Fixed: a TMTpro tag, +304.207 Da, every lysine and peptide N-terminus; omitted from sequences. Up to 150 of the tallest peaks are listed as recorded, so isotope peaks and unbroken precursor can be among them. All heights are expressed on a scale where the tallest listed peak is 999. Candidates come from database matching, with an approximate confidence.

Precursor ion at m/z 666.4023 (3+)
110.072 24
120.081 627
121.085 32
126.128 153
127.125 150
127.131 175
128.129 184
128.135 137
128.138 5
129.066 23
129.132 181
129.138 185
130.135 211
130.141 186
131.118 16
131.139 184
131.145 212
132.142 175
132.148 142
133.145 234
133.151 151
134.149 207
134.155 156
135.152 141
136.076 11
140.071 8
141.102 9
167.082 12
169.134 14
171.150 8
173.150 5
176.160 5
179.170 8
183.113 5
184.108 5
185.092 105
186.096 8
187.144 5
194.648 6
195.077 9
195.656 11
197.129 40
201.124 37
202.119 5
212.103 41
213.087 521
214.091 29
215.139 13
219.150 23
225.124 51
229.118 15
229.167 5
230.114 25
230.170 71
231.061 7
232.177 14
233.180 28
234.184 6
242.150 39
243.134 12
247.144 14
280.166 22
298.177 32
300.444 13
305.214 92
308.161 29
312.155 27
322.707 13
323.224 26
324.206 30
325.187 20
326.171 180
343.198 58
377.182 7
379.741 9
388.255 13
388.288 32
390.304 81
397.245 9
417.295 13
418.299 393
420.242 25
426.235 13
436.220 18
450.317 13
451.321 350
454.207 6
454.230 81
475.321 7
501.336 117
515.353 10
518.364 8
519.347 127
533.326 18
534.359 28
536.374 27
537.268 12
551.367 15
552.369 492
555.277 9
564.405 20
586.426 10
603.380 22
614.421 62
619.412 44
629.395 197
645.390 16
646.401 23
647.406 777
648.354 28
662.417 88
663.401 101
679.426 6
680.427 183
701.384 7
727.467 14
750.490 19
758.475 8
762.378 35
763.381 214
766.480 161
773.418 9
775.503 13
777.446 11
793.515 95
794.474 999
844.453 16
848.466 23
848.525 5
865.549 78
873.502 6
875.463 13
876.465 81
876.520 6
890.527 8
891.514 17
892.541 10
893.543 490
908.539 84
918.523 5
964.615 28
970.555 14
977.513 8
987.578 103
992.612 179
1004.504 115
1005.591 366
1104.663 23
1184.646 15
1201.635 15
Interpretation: ITQFVVPDLQTK
Estimated probability: 99%
Competing matches: none
PTMs: only the fixed ones; Molecular formula: C80[13C]14H155N17[15N]4O25; Mass error: -0.2 ppm; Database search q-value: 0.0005; Species: Homo sapiens; Stretches of unproven order: none
Peaks accounted for:
ion	m/z
y1	451.321
y2	552.369
y3	680.427
y4	793.515
y5	908.539
y6	1005.591
y7	1104.663
b1	418.299
b2	519.347
b3	647.406
b4	794.474
b5	893.543
b6	992.612
y2-H2O	534.359
y3-H2O	662.417
y3-NH3	663.401
y4-H2O	775.503
y4-H2O++	388.255
y5-H2O	890.527
y5-NH3	891.514
y6-H2O	987.578
b2-H2O	501.336
b3-H2O	629.395
b4-NH3	777.446
b5-NH3	876.520
a1	390.304
a3	619.412
a4	766.480
a5	865.549
a6	964.615
int. VP-CO	169.134
int. PD-CO	185.092
int. VP	197.129
int. DL-CO	201.124
int. TQ-CO	202.119
int. TQ-H2O	212.103
int. PD	213.087
int. FV-CO	219.150
int. DL	229.118
int. TQ	230.114
int. LQ	242.150
int. FV	247.144
int. VPD	312.155
int. LQT-H2O	325.187
int. PDL	326.171
int. LQT	343.198
int. TQF	377.182
int. PDLQ	454.230
int. PDLQT	555.277
imm F	120.081
intact tag	305.214
tag reporter	126.128
tag reporter	127.125
tag reporter	127.131
tag reporter	128.129
tag reporter	128.135
tag reporter	128.138
tag reporter	129.132
tag reporter	129.138
tag reporter	130.135
tag reporter	130.141
tag reporter	131.139
tag reporter	131.145
tag reporter	132.142
tag reporter	132.148
tag reporter	133.145
tag reporter	133.151
tag reporter	134.149
tag reporter	134.155
tag reporter	135.152
imm F isotope	121.085
int. PD-CO isotope	186.096
int. PD isotope	214.091

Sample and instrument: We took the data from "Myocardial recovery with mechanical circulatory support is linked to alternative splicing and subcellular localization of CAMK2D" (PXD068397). Species sampled: Homo sapiens. Protein cleavage by trypsin. Acquisition was done on Q Exactive HF-X. Fragments with a clear isotope pattern were recalculated as singly charged ions.